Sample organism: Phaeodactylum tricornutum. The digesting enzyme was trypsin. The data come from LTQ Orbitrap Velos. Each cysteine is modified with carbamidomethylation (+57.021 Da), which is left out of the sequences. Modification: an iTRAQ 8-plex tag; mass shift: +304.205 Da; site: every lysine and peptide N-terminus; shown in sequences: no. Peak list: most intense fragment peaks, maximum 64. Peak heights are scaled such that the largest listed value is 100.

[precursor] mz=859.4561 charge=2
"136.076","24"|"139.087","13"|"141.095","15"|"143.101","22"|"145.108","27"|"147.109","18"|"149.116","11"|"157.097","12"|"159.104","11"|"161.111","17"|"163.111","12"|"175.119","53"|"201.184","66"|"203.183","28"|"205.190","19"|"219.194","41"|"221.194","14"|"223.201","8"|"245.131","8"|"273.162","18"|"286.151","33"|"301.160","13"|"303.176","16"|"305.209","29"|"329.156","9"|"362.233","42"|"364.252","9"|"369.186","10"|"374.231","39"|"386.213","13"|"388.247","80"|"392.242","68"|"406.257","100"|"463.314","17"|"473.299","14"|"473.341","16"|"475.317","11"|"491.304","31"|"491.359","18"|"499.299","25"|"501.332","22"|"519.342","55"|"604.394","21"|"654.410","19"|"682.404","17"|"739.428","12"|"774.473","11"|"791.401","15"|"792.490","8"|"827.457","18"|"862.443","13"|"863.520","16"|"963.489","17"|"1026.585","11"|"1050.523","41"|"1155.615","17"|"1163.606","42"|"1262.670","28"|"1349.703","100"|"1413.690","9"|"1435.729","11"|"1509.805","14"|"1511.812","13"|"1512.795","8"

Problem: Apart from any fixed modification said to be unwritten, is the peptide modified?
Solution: Yes. Present: oxidation on M10.

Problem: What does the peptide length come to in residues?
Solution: The peptide has 12 residues.

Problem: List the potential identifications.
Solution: SVLSTAYEIM[Oxidation]QR
How sure: 0.99

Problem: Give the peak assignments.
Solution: 175.119: y1; 303.176: y2; 392.242: b1; 491.304: b2; 604.394: b3; 792.490: b5; 863.520: b6; 1026.585: b7; 1155.615: b8; 286.151: y2-NH3; 386.213: y3-CH4SO; 499.299: y4-CH4SO; 791.401: y6-CH4SO; 862.443: y7-CH4SO; 963.489: y8-CH4SO; 1050.523: y9-CH4SO; 1163.606: y10-CH4SO; 1262.670: y11-CH4SO; 473.299: b2-H2O; 774.473: b5-H2O; 364.252: a1; 463.314: a2; 827.457: p-CH4SO^2; 136.076: imm(Y); 305.209: whole tag

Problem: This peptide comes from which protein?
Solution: Exocyst complex component Sec8 (PTTT1_LOCUS11857, A0A8J9TH78), residues 19 to 30.

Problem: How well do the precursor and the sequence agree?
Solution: That is an error of -2.7 ppm, since the calculated m/z is 859.4584.

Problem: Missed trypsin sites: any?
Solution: Count: 0.

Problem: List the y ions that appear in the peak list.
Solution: y1 and y2.